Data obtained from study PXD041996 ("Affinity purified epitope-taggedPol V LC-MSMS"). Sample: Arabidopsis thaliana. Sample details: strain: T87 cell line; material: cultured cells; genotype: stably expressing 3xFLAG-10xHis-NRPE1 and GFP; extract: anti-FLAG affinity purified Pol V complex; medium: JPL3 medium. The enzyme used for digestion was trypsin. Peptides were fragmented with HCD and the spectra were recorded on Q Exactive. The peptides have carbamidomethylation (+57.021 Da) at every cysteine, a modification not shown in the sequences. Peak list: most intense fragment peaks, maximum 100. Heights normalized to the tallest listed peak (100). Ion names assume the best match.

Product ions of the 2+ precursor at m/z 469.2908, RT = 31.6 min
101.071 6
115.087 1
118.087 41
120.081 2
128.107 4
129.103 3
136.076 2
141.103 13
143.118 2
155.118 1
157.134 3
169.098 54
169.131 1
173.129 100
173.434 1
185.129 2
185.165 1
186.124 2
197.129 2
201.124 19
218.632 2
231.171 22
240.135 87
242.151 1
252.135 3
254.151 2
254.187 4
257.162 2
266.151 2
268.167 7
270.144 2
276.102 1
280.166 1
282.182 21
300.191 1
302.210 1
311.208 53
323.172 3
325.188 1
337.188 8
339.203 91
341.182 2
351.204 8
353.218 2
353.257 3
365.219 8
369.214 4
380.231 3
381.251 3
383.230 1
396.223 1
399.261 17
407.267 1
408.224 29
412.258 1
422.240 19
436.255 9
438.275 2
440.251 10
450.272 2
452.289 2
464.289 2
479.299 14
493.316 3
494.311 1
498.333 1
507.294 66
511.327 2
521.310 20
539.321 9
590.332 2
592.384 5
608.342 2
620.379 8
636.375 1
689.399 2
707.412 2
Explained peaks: y1 (118.087); y2 (231.171); y3 (302.210); y4 (399.261); y5 (498.333); b2 (201.124); b4 (369.214); b5 (440.251); b6 (539.321); b7 (636.375); b8 (707.412); y4-H2O (381.251); b3-H2O (280.166); b4-H2O (351.204); b5-H2O (422.240); b6-H2O (521.310); b8-H2O (689.399); a2 (173.129); a5 (412.258); a6 (511.327); int(PAA) (240.135); int(AAV) (242.151); int(VPA) (268.167); int(PAI) (282.182); int(VPAA) (339.203); int(PAAVP) (436.255); int(PAAVPA) (507.294)
Leading candidate: TVPAAVPAIV 99%
Chemical formula: C44H76N10O12
Neutral mass: 936.567 Da
Specificity: one end was not made by the enzyme